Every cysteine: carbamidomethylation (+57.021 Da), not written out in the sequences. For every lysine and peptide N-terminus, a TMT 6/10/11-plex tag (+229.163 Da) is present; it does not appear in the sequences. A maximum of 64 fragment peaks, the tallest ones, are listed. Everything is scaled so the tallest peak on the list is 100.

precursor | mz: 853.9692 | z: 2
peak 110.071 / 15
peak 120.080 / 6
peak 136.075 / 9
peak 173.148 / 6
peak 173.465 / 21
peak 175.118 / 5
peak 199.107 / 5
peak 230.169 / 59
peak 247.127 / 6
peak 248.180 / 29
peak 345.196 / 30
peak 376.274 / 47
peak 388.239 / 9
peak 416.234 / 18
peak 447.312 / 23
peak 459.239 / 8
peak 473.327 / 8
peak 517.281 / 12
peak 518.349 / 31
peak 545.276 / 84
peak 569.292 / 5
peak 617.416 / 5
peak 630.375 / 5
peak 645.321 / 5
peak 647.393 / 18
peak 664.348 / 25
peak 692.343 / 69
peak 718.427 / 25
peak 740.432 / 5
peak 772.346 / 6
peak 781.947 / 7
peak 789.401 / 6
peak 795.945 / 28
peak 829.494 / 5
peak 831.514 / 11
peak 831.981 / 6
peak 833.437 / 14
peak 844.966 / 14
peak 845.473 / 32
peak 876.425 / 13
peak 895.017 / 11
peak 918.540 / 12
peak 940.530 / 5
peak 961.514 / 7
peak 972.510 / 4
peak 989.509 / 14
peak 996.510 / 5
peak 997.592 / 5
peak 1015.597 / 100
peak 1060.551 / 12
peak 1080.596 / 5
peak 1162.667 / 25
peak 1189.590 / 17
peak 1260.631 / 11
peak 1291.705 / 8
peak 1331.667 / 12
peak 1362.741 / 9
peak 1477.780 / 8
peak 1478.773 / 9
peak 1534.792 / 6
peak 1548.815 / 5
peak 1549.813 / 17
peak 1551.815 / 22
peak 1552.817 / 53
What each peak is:
- y1, 376.274
- y2, 447.312
- y3, 518.349
- y4, 647.393
- y5, 718.427
- y6, 831.514
- y7, 918.540
- y8, 1015.597
- y9, 1162.667
- y10, 1291.705
- y11, 1362.741
- b1, 345.196
- b2, 416.234
- b3, 545.276
- b4, 692.343
- b5, 789.401
- b6, 876.425
- b7, 989.509
- b8, 1060.551
- b9, 1189.590
- b10, 1260.631
- b11, 1331.667
- y8-H2O, 997.592
- a2, 388.239
- a3, 517.281
- a4, 664.348
- a7, 961.514
- precursor-H2O^2, 844.966
- internal-PSLAEA, 569.292
- F immonium, 120.080
- tag ion, 230.169
ID: DAEFPSLAEAAK
Confidence: firm, 99%
Calculated monoisotopic mass: 1705.9292 Da | Cleavages seen: 11 of 11 | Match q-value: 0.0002 | From protein: Protein arginine N-methyltransferase (CTHT_0005770, G0RY83) | Order taken from the database: none

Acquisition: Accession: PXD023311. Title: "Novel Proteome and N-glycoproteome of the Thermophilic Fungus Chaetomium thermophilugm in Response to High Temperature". Source species: Thermochaetoides thermophila. Recorded for this sample: strain: CGMCC 3.17990; material: mycelium; medium: CCM medium; time: 3 days growth; temperature: 30, 50 and 55 °C mixed in one TMT set; fraction: 10. Protease used: trypsin. How were the spectra acquired? On Q Exactive Plus, using HCD.